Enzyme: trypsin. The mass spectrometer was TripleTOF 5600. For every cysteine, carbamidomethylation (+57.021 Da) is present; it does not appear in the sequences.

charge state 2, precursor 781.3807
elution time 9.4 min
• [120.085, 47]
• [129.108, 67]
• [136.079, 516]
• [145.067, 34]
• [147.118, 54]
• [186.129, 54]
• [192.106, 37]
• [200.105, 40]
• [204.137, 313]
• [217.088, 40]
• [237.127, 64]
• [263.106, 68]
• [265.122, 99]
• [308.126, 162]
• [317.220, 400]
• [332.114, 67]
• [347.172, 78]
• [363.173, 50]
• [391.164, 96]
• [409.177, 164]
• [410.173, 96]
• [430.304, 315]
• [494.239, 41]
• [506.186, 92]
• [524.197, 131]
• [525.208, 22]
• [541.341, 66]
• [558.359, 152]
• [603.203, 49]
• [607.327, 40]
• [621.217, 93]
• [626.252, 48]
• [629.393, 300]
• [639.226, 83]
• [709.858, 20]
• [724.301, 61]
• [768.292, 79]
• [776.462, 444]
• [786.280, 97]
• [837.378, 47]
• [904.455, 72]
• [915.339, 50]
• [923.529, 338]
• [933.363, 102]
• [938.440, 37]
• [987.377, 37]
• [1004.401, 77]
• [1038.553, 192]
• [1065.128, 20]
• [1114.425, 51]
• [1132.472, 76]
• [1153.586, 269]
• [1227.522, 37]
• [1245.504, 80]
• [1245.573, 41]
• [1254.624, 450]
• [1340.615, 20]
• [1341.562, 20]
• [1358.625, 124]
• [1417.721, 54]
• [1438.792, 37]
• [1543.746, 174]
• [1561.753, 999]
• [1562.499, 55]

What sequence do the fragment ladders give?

Precursor m/z 781.3807, charge 2+, neutral mass 1560.747 Da.

From the C-terminus, the y series, with water plus one proton (19.018) as its origin:
y2 204.137: +185.119 = a gap (could be G + K, in either order)
y3 317.220: +113.083 = L/I
y4 430.304: +113.084 = L/I
y5 558.359: +128.055 = Q
y6 629.393: +71.034 = A
y7 776.462: +147.069 = F
y8 923.529: +147.067 = F
y9 1038.553: +115.024 = D
y10 1153.586: +115.033 = D
y11 1254.624: +101.038 = T
Final y -> MH+: 307.13 = a gap, not read here

Stepping through the b ions from the N-terminus, beginning from a proton (1.007):
b(n) 308.126: +307.119 = a gap (could be C(+57.02) + F, in either order)
b(n) 409.177: +101.051 = T
b(n) 524.197: +115.020 = D
b(n) 639.226: +115.029 = D
b(n) 786.280: +147.054 = F
b(n) 933.363: +147.083 = F
b(n) 1004.401: +71.038 = A
b(n) 1132.472: +128.071 = Q
b(n) 1358.625: +226.153 = maybe L/I + L/I
Remaining mass between the last b ion and MH+ - H2O: 185.12 = a gap (could be G + K, in either order)

What the steps support is [307.119 Da]TDDFFAQLL[185.119 Da]; they leave the rest open. Leu and Ile weigh the same, so both are written L.

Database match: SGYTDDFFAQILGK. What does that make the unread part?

- SGY: calculated 307.117, observed 307.119
- GK: calculated 185.116, observed 185.119
Peptide mass: 1560.746 Da (calculated).

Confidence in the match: confident, 99%
Annotated peaks:
  200.105 internal-AQ
  204.137 y2
  308.126 b3
  317.220 y3
  347.172 internal-FAQ
  391.164 b4-H2O
  409.177 b4
  410.173 internal-DFF
  430.304 y4
  494.239 internal-FFAQ
  506.186 b5-H2O
  524.197 b5
  541.341 y5-NH3
  558.359 y5
  621.217 b6-H2O
  629.393 y6
  639.226 b6
  768.292 b7-H2O
  776.462 y7
  786.280 b7
  915.339 b8-H2O
  923.529 y8
  933.363 b8
  1004.401 b9
  1038.553 y9
  1132.472 b10
  1153.586 y10
  1227.522 b11-H2O
  1254.624 y11
  1340.615 b12-H2O
  1358.625 b12
  1417.721 y12
  1561.753 parent